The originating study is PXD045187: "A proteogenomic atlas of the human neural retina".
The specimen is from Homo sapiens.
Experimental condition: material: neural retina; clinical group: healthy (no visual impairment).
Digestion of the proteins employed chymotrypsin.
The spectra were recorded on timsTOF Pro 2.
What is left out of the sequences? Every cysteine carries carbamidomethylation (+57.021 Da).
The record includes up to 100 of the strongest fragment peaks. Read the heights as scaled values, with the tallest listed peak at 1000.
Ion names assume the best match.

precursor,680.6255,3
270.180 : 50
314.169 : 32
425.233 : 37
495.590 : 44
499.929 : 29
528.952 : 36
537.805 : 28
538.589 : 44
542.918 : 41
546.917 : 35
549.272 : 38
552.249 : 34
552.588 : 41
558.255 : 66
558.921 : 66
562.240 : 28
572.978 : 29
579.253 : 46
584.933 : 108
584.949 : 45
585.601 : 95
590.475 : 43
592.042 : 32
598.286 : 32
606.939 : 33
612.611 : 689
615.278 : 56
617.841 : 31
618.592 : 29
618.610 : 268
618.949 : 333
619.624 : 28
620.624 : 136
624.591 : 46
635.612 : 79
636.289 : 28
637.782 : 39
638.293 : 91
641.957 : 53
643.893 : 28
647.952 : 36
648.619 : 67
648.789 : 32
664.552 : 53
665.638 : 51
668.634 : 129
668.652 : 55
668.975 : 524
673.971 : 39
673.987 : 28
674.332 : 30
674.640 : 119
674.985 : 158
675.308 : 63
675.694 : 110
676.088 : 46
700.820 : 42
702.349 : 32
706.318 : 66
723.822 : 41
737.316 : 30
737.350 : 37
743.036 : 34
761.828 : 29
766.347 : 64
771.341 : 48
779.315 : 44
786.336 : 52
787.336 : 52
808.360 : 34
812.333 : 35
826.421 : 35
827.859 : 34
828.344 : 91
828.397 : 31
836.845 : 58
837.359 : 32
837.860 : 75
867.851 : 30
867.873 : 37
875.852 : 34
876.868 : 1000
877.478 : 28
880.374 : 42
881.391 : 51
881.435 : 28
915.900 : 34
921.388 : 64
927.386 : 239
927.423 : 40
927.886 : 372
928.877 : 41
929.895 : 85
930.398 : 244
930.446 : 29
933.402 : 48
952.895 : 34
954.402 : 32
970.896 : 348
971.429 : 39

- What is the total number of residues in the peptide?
  19 amino acid residues.

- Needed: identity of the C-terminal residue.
  That is tyrosine (Y).

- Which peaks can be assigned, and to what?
  * 637.782 = y12++
* 706.318 = y13++
* 828.344 = y15++
* 876.868 = y16++
* 927.386 = y17++
* 618.592 = y17+++
* 970.896 = y18++
* 766.347 = b7+
* 615.278 = b12++
* 808.360 = b15++
* 836.845 = b16++
* 880.374 = b17++
* 929.895 = b18++
* 552.249 = y10-NH3++
* 761.828 = y14-H2O++
* 867.851 = y16-H2O++
* 827.859 = b16-H2O++
* 921.388 = b18-NH3++
* 674.640 = precursor-H2O+++
* 674.985 = precursor-H2O+++ isotope
* 675.308 = precursor-H2O+++ 2nd isotope
* 837.359 = b16++ isotope
* 927.886 = y17++ isotope

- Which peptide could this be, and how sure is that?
  VSTPDEHPGGHDRDDGSVY (prob. 0.99)